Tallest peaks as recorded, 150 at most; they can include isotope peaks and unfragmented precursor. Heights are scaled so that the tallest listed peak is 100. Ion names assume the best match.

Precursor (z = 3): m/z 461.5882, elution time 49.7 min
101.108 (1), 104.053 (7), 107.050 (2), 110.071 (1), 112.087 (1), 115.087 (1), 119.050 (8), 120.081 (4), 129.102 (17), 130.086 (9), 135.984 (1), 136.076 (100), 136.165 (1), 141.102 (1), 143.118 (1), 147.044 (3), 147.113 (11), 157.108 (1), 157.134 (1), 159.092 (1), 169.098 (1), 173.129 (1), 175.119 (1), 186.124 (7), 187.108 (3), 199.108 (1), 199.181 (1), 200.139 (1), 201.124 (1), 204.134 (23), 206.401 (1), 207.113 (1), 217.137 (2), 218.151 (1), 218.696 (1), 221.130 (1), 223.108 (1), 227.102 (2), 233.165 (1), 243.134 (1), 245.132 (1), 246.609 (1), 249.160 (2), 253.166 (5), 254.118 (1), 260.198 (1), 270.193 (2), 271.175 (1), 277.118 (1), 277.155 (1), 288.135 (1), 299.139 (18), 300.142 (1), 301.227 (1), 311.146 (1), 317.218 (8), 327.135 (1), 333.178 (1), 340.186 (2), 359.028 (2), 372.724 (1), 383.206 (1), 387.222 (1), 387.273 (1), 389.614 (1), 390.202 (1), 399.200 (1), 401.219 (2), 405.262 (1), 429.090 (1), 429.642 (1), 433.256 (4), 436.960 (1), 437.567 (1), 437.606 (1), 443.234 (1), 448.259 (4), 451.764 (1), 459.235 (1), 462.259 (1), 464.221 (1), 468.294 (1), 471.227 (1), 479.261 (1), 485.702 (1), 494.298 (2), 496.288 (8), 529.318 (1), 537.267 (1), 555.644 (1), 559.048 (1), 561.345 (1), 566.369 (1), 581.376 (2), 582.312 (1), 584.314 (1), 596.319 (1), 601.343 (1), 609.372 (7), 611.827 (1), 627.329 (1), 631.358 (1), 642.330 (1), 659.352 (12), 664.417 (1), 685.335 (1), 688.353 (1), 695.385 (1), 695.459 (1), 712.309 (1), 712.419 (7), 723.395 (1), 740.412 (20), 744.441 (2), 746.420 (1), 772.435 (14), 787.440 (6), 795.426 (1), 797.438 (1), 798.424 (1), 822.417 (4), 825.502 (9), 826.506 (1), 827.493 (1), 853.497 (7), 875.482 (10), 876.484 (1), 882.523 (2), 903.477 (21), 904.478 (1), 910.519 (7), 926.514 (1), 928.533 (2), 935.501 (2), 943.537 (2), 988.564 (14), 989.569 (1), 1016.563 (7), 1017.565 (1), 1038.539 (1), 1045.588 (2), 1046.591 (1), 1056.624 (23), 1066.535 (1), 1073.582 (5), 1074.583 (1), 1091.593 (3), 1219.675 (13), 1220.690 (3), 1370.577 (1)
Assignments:
147.113  y(1)
204.134  y(2)
317.218  y(3)
448.259  y(4)
561.345  y(5)
787.440  y(7)
943.537  y(8)
1056.624  y(9)
1219.675  y(10)
327.135  b(2)
596.319  b(4)
822.417  b(6)
935.501  b(7)
1066.535  b(8)
129.102  y(1)-H2O
130.086  y(1)-NH3
186.124  y(2)-H2O
187.108  y(2)-NH3
926.514  y(8)-NH3
601.343  y(10)-H2O++
299.139  a(2)
1038.539  a(8)
199.108  internal PE-CO
217.137  internal IM-CO
227.102  internal PE
243.134  internal EI
245.132  internal IM
249.160  internal YL-CO
270.193  internal LR
277.155  internal YL
340.186  internal PEI
383.206  internal RPE
433.256  internal YLR
471.227  internal PEIM
496.288  internal LRPE
584.314  internal PEIML
101.108  immonium K
104.053  immonium M
112.087  immonium R-NH3
136.076  immonium Y
300.142  a(2) isotope
Match: YYLRPEIMLGK, probability 99%
Modified residues: none
Molecular formula: C65H103N15O16S
Calculated mass: 1381.7428 Da
Precursor error: -0.0 ppm
Backbone bonds with an ion: 9 of 10
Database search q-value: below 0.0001

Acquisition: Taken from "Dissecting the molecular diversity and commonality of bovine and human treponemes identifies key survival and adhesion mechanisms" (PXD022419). Recorded for this sample: organism: Treponema phagedenis; material: cell pellet. Protein digestion was performed with trypsin. Source instrument: Q Exactive.